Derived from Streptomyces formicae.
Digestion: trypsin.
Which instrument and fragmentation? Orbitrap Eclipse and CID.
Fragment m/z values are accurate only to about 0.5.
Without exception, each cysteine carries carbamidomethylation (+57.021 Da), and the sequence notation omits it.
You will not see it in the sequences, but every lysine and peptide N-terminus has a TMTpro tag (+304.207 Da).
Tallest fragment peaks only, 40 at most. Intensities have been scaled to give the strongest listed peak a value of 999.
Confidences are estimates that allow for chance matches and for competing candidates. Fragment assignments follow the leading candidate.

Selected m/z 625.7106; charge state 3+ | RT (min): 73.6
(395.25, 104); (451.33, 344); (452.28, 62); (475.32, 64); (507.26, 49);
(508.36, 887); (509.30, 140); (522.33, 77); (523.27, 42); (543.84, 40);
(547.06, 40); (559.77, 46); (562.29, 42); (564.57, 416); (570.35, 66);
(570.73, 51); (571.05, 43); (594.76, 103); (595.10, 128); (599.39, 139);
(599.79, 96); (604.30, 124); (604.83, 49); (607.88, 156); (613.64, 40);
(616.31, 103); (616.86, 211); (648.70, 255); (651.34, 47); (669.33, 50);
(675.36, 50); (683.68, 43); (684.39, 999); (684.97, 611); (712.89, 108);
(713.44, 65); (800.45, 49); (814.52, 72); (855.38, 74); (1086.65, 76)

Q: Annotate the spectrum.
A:
395.25  y5(2+)
451.33  y1
475.32  b2
508.36  y2
509.30  y2 M+1
522.33  y9-H2O(2+)
543.84  b9(2+)
604.30  b3
684.39  b12(2+)
712.89  b13(2+)
814.52  b5
1086.65  b9

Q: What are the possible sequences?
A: LGEPLGTGGPAIGK, very high, 99%

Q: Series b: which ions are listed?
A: b2, b3, b5, b9, b12 and b13.

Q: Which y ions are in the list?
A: y1, y2 and y5.

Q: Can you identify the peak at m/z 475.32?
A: m/z 475.32 is due to b2, that is, the first 2 residues (LG), charge 1+.

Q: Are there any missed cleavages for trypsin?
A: Missed cleavages: none.